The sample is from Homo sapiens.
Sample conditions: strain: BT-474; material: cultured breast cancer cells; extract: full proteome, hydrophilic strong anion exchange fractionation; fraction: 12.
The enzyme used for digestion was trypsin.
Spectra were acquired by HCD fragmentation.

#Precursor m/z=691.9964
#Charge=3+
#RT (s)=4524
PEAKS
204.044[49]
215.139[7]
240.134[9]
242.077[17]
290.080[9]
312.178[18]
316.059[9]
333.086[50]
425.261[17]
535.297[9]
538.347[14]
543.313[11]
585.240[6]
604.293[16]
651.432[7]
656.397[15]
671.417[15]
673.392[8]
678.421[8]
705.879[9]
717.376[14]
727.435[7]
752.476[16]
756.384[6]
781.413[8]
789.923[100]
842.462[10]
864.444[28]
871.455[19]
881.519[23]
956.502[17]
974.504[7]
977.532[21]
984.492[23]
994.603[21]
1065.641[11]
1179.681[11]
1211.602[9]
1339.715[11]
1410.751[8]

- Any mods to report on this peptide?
  Yes, modified as follows: carbamylation on the N-terminus, carbamidomethylation on C1 and carbamidomethylation on C7.

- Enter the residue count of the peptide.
  Number of residues: 17.

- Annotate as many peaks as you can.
  312.18	y2
425.26	y3
538.35	y4
651.43	y5
752.48	y6
881.52	y7
994.60	y8
1065.64	y9
1179.68	y10
1339.72	y11
1410.75	y12
705.88	y12 2+
789.92	y14 2+
871.46	y15 2+
204.04	b1
333.09	b2
781.41	y14-NH3 2+
215.14	int. TL
240.13	int. PAA

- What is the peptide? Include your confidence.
  - (+43.01)-C(+57.02)EYPAAC(+57.02)NALETLLIHR (0.99)